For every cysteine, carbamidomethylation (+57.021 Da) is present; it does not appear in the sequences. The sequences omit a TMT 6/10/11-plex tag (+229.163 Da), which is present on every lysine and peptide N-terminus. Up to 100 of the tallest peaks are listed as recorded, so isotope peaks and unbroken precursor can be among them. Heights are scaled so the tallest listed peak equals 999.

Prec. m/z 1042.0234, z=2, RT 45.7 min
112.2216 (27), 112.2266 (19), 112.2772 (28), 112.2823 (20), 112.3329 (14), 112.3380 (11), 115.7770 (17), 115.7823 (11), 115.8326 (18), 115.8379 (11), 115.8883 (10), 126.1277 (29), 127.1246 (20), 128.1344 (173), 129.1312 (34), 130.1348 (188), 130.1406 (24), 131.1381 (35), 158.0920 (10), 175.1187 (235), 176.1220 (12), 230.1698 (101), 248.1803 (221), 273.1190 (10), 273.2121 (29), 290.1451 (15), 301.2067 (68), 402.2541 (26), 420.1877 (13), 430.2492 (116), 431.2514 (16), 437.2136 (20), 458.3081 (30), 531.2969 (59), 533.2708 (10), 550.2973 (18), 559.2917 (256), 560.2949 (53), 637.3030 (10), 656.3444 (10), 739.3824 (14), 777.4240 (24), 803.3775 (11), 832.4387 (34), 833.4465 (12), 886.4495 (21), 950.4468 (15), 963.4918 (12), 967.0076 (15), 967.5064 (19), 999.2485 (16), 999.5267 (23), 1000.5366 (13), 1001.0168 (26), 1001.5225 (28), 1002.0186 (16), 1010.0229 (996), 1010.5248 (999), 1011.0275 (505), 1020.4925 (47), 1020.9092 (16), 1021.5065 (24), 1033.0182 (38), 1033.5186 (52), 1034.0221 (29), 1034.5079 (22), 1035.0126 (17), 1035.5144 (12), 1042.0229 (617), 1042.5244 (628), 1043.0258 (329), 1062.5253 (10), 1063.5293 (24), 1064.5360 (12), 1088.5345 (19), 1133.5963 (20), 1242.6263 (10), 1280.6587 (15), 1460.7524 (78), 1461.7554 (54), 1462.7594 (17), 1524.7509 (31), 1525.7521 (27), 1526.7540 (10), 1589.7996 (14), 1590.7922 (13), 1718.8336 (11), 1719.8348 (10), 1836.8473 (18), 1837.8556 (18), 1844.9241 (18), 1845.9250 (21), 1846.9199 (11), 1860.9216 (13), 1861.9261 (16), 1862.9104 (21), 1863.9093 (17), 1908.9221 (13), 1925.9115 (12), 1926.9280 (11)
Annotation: 175.1187: y1; 290.1451: y2; 437.2136: y3; 550.2973: y4; 777.4240: y6; 963.4918: y8; 1133.5963: y10; 1280.6587: y11; 1524.7509: y13; 301.2067: b1; 430.2492: b2; 559.2917: b3; 656.3444: b4; 803.3775: b5; 950.4468: b6; 1063.5293: b7; 1908.9221: b15; 158.0920: y1-NH3; 273.1190: y2-NH3; 420.1877: y3-NH3; 533.2708: y4-NH3; 1460.7524: y13-CH4SO; 1589.7996: y14-CH4SO; 1718.8336: y15-CH4SO; 739.3824: b5-CH4SO; 886.4495: b6-CH4SO; 999.5267: b7-CH4SO; 1242.6263: b10-CH4SO; 1844.9241: b15-CH4SO; 273.2121: a1; 402.2541: a2; 531.2969: a3; 1010.0229: precursor-CH4SO^2; 1033.0182: precursor-H2O^2; 1042.0229: precursor^2; 230.1698: intact tag; 126.1277: tag reporter; 127.1246: tag reporter; 128.1344: tag reporter; 129.1312: tag reporter; 130.1348: tag reporter; 130.1406: tag reporter; 131.1381: tag reporter; 176.1220: y1 13C; 431.2514: b2 13C; 560.2949: b3 13C; 1000.5366: b7-CH4SO 13C; 1010.5248: precursor-CH4SO^2 13C; 1011.0275: precursor-CH4SO^2 13C2; 1033.5186: precursor-H2O^2 13C; 1034.0221: precursor-H2O^2 13C2; 1042.5244: precursor^2 13C; 1043.0258: precursor^2 13C2; 1064.5360: b7 13C; 1461.7554: y13-CH4SO 13C; 1462.7594: y13-CH4SO 13C2; 1525.7521: y13 13C; 1526.7540: y13 13C2; 1590.7922: y14-CH4SO 13C; 1719.8348: y15-CH4SO 13C; 1845.9250: b15-CH4SO 13C; 1846.9199: b15-CH4SO 13C2
Best hit: AEEPM[Oxidation]FIGGEQVLFDR (prob. 99%)
Formula: C90[13C]4H144N21[15N]O29S | Monoisotopic mass: 2082.0295 Da | Intensity explained: 87% | Backbone bonds with an ion: 13 of 15 | Protein: NAD(P)-dependent oxidoreductase (DQK91_14375, A0A6P1ZEQ8) | Residues: 131-146 | Order not shown by the fragments: G9-E10, Q11-V12

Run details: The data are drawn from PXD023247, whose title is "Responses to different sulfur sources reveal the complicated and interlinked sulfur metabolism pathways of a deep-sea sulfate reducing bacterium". Sample species: Oceanidesulfovibrio marinus. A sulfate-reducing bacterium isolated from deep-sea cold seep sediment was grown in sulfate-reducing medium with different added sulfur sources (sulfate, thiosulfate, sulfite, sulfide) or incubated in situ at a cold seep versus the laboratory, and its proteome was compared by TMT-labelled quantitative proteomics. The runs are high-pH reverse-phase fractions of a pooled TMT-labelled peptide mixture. Conditions of this sample: run type: fraction series; strain: CS1; material: cells. The peptides result from digestion with trypsin. Run on Q Exactive Plus, fragmented with HCD.